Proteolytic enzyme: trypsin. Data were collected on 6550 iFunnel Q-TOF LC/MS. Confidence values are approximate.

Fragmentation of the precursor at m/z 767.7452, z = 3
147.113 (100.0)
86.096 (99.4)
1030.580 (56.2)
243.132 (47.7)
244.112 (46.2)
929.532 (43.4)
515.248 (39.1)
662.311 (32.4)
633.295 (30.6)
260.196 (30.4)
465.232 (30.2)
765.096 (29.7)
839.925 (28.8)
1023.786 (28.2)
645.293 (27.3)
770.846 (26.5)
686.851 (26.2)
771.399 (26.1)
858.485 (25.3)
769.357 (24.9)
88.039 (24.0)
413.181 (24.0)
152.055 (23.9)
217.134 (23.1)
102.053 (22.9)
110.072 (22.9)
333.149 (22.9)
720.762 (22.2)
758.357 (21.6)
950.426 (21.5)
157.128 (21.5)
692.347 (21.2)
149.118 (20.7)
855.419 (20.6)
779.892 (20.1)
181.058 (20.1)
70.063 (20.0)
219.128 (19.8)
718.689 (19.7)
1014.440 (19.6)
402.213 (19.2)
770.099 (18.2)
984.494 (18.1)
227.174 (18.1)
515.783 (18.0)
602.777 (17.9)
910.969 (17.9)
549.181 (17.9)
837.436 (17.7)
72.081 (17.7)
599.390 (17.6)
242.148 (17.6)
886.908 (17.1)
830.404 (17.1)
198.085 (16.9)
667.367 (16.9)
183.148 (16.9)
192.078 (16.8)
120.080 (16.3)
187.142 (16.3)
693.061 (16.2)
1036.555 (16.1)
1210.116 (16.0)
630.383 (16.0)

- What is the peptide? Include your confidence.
  #1 LESANFPALSQLTADLLQELK 0.99

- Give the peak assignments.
  147.113 y1, 260.196 y2, 630.383 y5, 858.485 y7, 929.532 y8, 1030.580 y9, 515.783 y9^2+, 243.132 b2, 515.248 b5, 662.311 b6, 830.404 b8, 645.293 b6-NH3, 70.063 imm. P, 86.096 imm. L/I, 88.039 imm. D, 102.053 imm. E, 120.080 imm. F

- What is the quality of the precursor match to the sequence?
  That is an error of -5.5 ppm, since the calculated m/z is 767.7494.